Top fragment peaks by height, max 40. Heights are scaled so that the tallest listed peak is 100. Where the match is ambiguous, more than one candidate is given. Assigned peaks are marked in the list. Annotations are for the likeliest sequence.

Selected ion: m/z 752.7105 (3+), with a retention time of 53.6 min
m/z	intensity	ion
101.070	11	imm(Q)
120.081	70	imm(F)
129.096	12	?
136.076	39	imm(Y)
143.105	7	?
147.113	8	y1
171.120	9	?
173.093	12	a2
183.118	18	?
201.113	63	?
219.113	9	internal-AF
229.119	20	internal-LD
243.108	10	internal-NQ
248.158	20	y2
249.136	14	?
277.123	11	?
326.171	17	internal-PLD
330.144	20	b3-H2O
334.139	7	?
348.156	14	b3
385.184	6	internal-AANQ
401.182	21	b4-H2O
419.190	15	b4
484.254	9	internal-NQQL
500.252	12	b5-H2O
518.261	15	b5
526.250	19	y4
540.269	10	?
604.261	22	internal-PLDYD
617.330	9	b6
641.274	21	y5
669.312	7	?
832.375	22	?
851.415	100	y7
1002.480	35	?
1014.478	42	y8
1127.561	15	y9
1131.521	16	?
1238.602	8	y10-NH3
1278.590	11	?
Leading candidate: EAFAVVAANQQLYPLDYDTK, probability 0.99
Molecular formula: C103H154N24O33
Monoisotopic mass: 2255.1110 Da
Share of listed intensity explained: 70%
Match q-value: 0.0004
Measured neutral mass: 2255.110 Da
Order not fixed by the main ion series: E1-F3, A7-Q11, P14-L15, Y17-D18

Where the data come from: The peptides result from digestion with trypsin.